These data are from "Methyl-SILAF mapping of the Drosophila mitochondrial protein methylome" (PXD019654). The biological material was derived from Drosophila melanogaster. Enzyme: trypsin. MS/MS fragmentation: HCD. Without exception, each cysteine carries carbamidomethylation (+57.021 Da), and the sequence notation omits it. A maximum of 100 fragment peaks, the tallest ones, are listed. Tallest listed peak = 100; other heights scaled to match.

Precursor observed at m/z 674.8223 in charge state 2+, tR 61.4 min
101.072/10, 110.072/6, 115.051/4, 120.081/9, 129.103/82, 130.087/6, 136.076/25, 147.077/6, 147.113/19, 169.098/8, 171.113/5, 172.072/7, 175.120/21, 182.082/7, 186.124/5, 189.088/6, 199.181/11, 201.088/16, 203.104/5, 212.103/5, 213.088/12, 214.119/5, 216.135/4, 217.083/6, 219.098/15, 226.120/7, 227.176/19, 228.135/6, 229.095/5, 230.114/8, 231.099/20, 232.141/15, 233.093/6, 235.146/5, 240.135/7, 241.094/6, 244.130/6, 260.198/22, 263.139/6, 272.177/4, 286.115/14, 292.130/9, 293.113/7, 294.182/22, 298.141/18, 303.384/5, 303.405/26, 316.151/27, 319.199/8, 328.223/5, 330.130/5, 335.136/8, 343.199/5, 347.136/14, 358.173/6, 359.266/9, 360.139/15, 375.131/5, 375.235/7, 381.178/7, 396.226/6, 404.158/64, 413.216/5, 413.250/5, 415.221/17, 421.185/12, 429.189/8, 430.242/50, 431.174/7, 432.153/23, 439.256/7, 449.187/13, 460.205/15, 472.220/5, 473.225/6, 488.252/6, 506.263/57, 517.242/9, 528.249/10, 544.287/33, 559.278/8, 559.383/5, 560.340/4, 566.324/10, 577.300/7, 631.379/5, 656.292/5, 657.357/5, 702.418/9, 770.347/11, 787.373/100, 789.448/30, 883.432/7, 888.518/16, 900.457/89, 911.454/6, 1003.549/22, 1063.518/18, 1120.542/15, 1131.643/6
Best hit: GGNGYINENPTGR, 0.99
PTMs: none; Elemental formula: C55H85N19O21; Monoisotopic mass: 1347.6167 Da; Precursor error: +9.9 ppm; Explained intensity: 32%; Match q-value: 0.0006; Source protein: Isovaleryl-CoA dehydrogenase, mitochondrial (Ivd, Q9VSL9); Specificity: one end was not made by the enzyme; Stretches of unproven order: N7-E8, P10-T11
Peaks accounted for: 787.373 y7, 900.457 y8, 430.242 y4, 544.287 y5, 136.076 imm Y, 432.153 b5-NH3, 175.120 y1, 1063.518 y9, 1120.542 y10, 232.141 y2, 286.115 b4, 770.347 y7-NH3, 335.136 internal NGY, 431.174 b5-H2O, 883.432 y8-NH3, 413.216 y4-NH3, 229.095 b3, 115.051 b2